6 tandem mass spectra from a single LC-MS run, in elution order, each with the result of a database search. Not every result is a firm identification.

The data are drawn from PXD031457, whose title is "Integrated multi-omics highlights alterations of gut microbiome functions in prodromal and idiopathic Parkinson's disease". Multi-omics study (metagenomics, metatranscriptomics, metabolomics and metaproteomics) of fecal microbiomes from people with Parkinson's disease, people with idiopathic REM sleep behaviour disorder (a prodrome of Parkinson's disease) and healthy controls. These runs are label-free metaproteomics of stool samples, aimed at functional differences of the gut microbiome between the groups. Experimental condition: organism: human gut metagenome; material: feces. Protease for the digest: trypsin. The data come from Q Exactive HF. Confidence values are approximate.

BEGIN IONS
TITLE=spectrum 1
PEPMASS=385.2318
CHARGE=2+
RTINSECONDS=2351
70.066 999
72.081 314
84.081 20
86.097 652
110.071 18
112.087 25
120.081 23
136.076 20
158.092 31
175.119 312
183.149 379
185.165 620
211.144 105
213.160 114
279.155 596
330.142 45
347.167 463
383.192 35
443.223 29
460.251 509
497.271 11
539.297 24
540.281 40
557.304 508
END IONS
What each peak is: y1 +R = 175.119; y3 +GD = 347.167; y4 +L = 460.251; y5 +P = 557.304; y5^2 = 279.155; b2 +LV = 213.160; y1-NH3 = 158.092; y3-NH3 = 330.142; y4-NH3 = 443.223; y5-H2O = 539.297; y5-NH3 = 540.281; a2 = 185.165; internal PL-CO = 183.149; internal PL = 211.144; internal PLGD = 383.192; P immonium = 70.066; V immonium = 72.081; L/I immonium = 86.097; R-NH3 immonium = 112.087
Peptide: LVPLGDR
ID confidence: 75%
Neutral mass: 768.449 Da

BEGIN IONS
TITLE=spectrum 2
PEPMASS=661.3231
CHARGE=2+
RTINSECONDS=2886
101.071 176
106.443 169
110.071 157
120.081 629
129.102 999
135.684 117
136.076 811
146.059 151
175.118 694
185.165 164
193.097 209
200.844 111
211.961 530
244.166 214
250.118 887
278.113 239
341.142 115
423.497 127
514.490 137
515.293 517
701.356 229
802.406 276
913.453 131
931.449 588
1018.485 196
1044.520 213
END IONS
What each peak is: y1 +R = 175.118; y5 = 515.293; y7 +GE = 701.356; y8 +T = 802.406; y9 +E = 931.449; b2 +NY = 278.113; a2 = 250.118; Y immonium = 136.076
Peptide: NYLETGEPVGSR
ID confidence: 98%
Modifications: none
Formula: C56H88N16O21
Calculated mass: 1320.6310 Da
Neutral mass: 1320.632 Da
Residues the ladder does not order: N1-Y2, G6-E7, P8-S11

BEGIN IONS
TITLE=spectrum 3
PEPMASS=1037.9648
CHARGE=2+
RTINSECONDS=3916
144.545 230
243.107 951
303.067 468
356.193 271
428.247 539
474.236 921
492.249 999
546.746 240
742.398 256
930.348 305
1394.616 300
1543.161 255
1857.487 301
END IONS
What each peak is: y4 = 492.249; b3 +AGN = 243.107; b4 +L = 356.193; y4-H2O = 474.236
Peptide: AGNLYVEEC(cam)YANQAPTM(ox)K
ID confidence: 60%
Neutral mass: 2073.915 Da

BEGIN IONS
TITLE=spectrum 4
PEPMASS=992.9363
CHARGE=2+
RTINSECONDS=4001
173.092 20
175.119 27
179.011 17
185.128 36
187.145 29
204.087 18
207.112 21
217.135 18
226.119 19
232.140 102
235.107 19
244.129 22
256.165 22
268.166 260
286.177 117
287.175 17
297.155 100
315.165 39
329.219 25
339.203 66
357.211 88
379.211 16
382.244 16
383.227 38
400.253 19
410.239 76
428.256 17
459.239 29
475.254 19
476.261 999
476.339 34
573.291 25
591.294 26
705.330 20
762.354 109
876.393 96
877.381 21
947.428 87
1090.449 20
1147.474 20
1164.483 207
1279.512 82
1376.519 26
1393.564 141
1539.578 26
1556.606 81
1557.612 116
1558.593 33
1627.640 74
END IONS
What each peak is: no ion series assigned
Peptide: no peptide assigned
Neutral mass: 1983.858 Da

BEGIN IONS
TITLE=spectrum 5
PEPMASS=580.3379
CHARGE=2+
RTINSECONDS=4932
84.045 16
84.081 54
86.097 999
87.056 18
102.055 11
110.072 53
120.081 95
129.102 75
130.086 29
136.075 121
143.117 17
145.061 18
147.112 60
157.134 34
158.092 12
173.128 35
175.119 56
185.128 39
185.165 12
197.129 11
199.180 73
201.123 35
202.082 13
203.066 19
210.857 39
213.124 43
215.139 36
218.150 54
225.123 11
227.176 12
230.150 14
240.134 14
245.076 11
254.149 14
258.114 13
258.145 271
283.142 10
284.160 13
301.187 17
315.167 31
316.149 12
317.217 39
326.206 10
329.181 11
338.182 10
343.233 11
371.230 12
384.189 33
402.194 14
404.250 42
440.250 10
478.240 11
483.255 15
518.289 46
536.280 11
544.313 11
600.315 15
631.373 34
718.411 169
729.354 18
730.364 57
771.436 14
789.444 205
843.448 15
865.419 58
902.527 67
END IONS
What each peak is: y1 +K = 147.112; y3 +IG = 317.217; y4 +S = 404.250; y5 +N = 518.289; y6 +L = 631.373; y7 +S = 718.411; b2 +TV = 201.123; b3 +Q = 329.181; b8 = 843.448; y1-H2O = 129.102; y1-NH3 = 130.086; a2 = 173.128; a3 = 301.187; internal NS = 202.082; internal SIG-H2O = 240.134; internal SIG = 258.145; internal SLN = 315.167; internal SLNS = 402.194; Q-NH3 immonium = 84.045; K-NH3 immonium = 84.081; L/I immonium = 86.097; N immonium = 87.056
Peptide: TVQISLNSIGK
ID confidence: 95%
Modifications: none
Formula: C50H90N14O17
Calculated mass: 1158.6608 Da
Neutral mass: 1158.661 Da
Residues the ladder does not order: T1-V2, I9-G10

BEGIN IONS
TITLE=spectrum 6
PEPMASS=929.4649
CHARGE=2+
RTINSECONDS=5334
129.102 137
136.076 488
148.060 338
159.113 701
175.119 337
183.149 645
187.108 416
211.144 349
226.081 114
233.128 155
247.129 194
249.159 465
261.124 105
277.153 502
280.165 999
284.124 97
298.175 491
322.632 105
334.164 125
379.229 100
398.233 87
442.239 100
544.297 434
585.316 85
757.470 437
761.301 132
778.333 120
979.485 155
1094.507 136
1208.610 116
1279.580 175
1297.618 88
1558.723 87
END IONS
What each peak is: no ion series assigned
Peptide: no reliable match
Neutral mass: 1856.915 Da